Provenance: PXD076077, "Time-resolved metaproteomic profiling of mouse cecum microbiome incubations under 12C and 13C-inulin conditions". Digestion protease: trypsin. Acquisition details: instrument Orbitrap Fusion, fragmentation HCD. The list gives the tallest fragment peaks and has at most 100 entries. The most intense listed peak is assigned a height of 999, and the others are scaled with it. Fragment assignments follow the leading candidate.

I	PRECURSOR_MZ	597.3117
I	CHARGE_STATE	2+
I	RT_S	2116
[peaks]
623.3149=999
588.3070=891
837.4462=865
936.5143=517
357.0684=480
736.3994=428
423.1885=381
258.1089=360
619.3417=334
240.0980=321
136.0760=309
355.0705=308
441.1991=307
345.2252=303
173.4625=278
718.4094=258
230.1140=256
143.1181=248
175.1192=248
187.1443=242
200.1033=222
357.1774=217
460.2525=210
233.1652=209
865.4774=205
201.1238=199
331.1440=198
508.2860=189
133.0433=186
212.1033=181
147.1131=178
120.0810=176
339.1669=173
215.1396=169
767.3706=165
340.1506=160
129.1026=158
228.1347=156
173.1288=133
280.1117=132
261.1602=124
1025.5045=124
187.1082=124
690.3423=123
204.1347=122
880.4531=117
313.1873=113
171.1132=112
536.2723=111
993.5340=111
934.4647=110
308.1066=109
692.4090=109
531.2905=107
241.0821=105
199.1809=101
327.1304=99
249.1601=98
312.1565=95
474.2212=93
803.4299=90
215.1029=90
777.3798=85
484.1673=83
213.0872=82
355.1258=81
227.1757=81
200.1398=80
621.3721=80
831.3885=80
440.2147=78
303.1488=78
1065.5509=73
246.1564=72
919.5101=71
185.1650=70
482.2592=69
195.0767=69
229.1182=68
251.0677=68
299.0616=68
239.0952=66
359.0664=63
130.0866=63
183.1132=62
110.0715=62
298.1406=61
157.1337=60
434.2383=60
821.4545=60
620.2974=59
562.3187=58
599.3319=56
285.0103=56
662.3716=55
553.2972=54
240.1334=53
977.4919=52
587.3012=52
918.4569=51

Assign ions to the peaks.
175.1192 (y1 +R), 246.1564 (y2 +A), 345.2252 (y3 +V), 460.2525 (y4 +D), 623.3149 (y5 +Y), 736.3994 (y6 +I), 837.4462 (y7 +T), 936.5143 (y8 +V), 1065.5509 (y9 +E), 258.1089 (b2 +QE), 357.1774 (b3 +V), 240.0980 (b2-18), 241.0821 (b2-17), 339.1669 (b3-18), 340.1506 (b3-17), 440.2147 (b4-18), 441.1991 (b4-17), 553.2972 (b5-18), 831.3885 (b7-18), 230.1140 (a2), 588.3070 (precursor-18^2+), 143.1181 (VA-28 internal), 171.1132 (VA internal), 173.1288 (VT-28 internal), 183.1132 (VT-18 internal), 187.1082 (DV-28 internal), 187.1443 (TI-28 internal), 201.1238 (VT internal), 215.1029 (DV internal), 215.1396 (TI internal), 229.1182 (EV internal), 136.0760 (immonium Y)

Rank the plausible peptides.
QEVTIYDVAR
Assignment confidence: high
Alternatives: none close

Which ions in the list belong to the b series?
b2 and b3.

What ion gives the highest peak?
What appears at m/z 623.3149 is y5, namely the last 5 residues (YDVAR), charge 1+.

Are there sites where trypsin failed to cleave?
The peptide contains none.